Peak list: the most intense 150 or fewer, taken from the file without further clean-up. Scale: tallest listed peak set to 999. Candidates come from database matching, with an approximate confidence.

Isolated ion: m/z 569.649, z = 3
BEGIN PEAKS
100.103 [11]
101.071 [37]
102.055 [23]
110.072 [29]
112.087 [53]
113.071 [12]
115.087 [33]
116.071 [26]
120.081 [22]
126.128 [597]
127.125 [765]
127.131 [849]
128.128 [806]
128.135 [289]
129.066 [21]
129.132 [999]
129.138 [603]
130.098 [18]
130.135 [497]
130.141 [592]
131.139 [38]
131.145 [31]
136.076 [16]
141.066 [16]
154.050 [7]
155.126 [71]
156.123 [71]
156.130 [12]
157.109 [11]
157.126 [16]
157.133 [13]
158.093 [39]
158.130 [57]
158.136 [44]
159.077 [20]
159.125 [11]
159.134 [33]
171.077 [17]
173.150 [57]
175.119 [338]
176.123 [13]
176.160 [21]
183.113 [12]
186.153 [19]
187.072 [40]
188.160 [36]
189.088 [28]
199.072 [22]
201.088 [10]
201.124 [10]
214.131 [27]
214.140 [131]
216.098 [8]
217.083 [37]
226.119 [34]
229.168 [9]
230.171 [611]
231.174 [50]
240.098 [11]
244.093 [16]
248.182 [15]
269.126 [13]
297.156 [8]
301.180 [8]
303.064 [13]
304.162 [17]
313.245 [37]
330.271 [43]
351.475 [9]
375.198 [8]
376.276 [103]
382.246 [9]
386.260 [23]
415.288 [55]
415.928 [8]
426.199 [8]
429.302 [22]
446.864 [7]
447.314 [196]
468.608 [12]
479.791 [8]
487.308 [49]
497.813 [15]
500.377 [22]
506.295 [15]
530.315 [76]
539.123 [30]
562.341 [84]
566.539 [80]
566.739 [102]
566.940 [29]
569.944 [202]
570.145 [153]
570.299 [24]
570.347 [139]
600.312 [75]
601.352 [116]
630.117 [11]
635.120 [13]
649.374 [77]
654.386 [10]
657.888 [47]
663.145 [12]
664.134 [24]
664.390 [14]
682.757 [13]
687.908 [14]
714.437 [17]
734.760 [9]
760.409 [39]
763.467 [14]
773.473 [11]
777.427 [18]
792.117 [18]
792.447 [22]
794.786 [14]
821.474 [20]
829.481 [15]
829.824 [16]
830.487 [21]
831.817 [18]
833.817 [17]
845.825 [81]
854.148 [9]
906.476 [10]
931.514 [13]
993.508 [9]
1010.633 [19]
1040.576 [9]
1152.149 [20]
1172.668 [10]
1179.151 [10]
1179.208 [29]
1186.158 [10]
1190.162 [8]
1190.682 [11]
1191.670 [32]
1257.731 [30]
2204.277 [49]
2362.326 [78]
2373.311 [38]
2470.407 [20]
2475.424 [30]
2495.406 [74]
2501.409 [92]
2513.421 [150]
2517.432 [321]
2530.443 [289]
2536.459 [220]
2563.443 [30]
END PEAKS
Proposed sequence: ADGK[+229.1629]ISEQSDAK[+229.1629] - probable
Modifications: a TMT 6/10/11-plex tag on K4 and a TMT 6/10/11-plex tag on K12
Matched intensity: 61%
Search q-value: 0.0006
Taxon: Homo sapiens
Measured neutral mass: 1705.925 Da
Residues whose order the peaks leave open: A1-D2
Assigned peaks:
  129.132 reporter
  127.131 reporter
  128.128 reporter
  127.125 reporter
  230.171 intact tag
  129.138 reporter
  126.128 reporter
  130.141 reporter
  130.135 reporter
  128.135 reporter
  447.314 y2
  601.352 b4
  376.276 y1
  562.341 y3
  649.374 y4
  231.174 intact tag M+1
  187.072 b2
  760.409 y5-NH3
  131.139 reporter
  101.071 immonium Q
  131.145 reporter
  102.055 immonium E
  429.302 y2-H2O
  159.077 a2
  777.427 y5
  714.437 b5
  244.093 b3
  906.476 y6
  993.508 y7
  216.098 a3
  301.180 b4²⁺

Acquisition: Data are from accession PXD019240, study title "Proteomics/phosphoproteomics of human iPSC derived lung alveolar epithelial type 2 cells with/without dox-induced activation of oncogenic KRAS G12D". The sample was taken from Homo sapiens. Sample conditions: strain: iPSC line with NKX2-1 GFP and SFTPC tdTomato reporters; material: iPSC-derived alveolar epithelial type 2 cells; genotype: doxycycline-inducible KRAS G12D in AAVS1; extract: whole proteome; tmt mix: doxycycline vs vehicle. The protease used was trypsin. The instrument used was Q Exactive HF-X. Fragment m/z values are singly charged equivalents where a charge could be assigned, and as recorded otherwise.